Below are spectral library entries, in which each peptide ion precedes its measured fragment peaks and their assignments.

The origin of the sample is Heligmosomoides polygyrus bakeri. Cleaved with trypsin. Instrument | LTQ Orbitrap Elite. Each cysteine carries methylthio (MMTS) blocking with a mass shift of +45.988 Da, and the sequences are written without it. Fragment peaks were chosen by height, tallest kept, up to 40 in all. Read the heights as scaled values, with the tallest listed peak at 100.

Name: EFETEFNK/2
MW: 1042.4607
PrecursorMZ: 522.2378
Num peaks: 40
102.054 32 a1
120.080 47 imm(F)
129.100 27 y1-H2O
130.069 11
147.111 14 y1
157.099 9
175.100 8
185.098 8
213.089 14
217.097 9
226.118 9
231.113 100
234.123 51
244.128 11 y2-NH3
249.122 68 a2
259.108 31 b2-H2O
261.153 38 y2
262.112 15
277.118 16 b2
286.139 9
342.129 7
352.187 11
388.151 11 b3-H2O
408.224 38 y3
430.263 20
471.188 10
489.200 10 b4-H2O
504.228 7
519.257 11 y4-H2O
532.284 24
537.268 27 y4
631.353 19
638.315 57 y5
644.362 9
749.346 23 y6-H2O
757.446 8
767.357 46 y6
780.349 49
937.402 10
943.510 13
Estimated confidence: 99%